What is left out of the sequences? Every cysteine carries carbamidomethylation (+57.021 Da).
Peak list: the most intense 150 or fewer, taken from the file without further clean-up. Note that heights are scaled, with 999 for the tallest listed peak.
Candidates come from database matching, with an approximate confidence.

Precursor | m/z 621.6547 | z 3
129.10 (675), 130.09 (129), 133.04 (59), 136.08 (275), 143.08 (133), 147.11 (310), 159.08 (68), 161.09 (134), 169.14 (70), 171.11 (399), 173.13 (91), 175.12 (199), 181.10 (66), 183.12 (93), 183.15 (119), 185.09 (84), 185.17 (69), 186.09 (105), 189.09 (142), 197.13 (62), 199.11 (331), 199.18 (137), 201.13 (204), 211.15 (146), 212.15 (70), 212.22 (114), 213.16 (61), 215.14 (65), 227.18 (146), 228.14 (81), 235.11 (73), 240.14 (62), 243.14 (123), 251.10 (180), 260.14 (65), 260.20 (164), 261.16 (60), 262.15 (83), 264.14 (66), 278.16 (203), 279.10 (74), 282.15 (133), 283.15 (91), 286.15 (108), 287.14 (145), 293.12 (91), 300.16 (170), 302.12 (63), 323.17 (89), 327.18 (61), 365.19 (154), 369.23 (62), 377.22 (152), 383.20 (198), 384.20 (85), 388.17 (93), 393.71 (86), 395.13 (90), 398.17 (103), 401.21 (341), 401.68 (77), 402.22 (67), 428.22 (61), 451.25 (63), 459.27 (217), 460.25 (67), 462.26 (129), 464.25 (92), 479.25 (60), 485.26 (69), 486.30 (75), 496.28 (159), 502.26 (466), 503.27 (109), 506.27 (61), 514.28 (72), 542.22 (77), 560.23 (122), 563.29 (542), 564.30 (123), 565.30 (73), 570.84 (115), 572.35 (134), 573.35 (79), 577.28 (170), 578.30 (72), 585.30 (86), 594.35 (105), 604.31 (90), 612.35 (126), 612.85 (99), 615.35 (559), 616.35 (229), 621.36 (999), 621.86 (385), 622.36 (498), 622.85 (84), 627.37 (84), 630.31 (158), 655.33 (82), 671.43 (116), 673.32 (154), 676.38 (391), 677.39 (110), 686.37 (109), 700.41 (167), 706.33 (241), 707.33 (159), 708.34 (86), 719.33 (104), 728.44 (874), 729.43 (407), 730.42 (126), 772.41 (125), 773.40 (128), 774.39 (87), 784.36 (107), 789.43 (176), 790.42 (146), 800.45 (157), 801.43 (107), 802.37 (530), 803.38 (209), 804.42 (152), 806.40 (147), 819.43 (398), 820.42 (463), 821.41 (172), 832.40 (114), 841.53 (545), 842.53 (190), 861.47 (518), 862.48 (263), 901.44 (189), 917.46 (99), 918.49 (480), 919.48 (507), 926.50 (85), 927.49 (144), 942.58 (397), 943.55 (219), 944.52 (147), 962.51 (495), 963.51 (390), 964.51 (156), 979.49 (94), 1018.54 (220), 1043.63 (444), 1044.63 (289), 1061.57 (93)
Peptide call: GDKDGSLEVTGQLGEVMK, probability 99%
Modifications: none
Elemental formula: C77H131N21O30S
Share of listed intensity explained: 22%
Species: Homo sapiens
Precursor neutral mass: 1861.942 Da
Order not fixed by the main ion series: G1-D2, K3-S6
Identified fragments:
- y1-H2O+, 129.10
- y1-NH3+, 130.09
- y1+, 147.11
- y2-H2O+, 260.14
- y2+, 278.16
- y5++, 282.15
- y3+, 377.22
- y7-H2O++, 393.71
- b4-H2O+, 398.17
- b8++, 401.68
- y4+, 506.27
- b6-H2O+, 542.22
- b6+, 560.23
- y5+, 563.29
- y16+++, 564.30
- b7+, 673.32
- y6+, 676.38
- y15-NH3++, 773.40
- b8-H2O+, 784.36
- b8+, 802.37
- b8+ iso1, 803.38
- y7+, 804.42
- y8+, 861.47
- y8+ iso1, 862.48
- b9+, 901.44
- y9+, 962.51
- y10+, 1061.57
Likely interfering peptide: TPTTILLTPER, charge 2, m/z 621.37; its peaks: y1+ 175.12, b2+ 199.11, b3+ 300.16, y5+ 615.35, y6+ 728.44, y7+ 841.53, y8+ 942.58

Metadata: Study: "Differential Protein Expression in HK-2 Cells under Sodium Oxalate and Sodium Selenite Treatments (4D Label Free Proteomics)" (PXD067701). Biological source: Homo sapiens. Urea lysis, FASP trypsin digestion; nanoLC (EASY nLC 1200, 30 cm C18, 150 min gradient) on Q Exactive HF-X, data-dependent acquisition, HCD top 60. Conditions of this sample: strain: HK-2; material: cells; treatment: sodium oxalate. The protease used was trypsin. Peptide fragmentation: HCD.